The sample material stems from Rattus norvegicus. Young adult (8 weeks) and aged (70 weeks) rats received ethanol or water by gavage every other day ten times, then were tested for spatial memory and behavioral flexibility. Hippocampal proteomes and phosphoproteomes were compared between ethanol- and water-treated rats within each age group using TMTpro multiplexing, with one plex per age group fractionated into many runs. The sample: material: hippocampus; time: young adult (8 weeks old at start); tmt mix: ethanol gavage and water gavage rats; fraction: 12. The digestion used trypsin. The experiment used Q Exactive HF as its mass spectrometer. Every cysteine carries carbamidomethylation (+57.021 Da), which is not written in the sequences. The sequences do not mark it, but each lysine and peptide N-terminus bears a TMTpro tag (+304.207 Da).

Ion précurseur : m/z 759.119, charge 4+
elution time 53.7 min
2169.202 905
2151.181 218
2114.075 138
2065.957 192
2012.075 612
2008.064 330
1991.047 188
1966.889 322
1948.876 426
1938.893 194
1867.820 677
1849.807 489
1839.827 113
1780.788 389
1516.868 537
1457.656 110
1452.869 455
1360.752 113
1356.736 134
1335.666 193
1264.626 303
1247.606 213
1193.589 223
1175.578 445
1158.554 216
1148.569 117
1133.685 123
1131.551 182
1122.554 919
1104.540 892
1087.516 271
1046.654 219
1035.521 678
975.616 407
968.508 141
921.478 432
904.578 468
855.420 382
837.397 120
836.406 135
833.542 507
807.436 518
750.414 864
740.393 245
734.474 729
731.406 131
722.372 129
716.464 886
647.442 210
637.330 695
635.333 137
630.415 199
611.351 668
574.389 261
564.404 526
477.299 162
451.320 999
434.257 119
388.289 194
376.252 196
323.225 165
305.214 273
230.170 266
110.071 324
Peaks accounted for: {"y1 +K": 451.320, "y2 +C": 611.351, "y3 +E": 740.393, "y4 +D": 855.420, "y5 +I": 968.508, "y14+++": 637.330, "b1 +E": 434.257, "b3 +SN": 635.333, "b5 +SN": 836.406, "b10": 1457.656, "b13 +AHN(deam)": 1780.788, "b14 +S": 1867.820, "b15 +V": 1966.889, "b16 +V": 2065.957, "b14-H2O": 1849.807, "b15-H2O": 1948.876, "a14": 1839.827, "a15": 1938.893, "imm(H)": 110.071, "cleaved tag": 305.214}
Top candidate: ESNSNQCVYAAHN(deam)SVVIDECK
Conf.: fair, 80%
Alternative assignments: ESNSN(deam)QCVYAAHNSVVIDECK (speculative, 10%)
Same sequence; the site is what is uncertain.
Observed mass: 3032.447 Da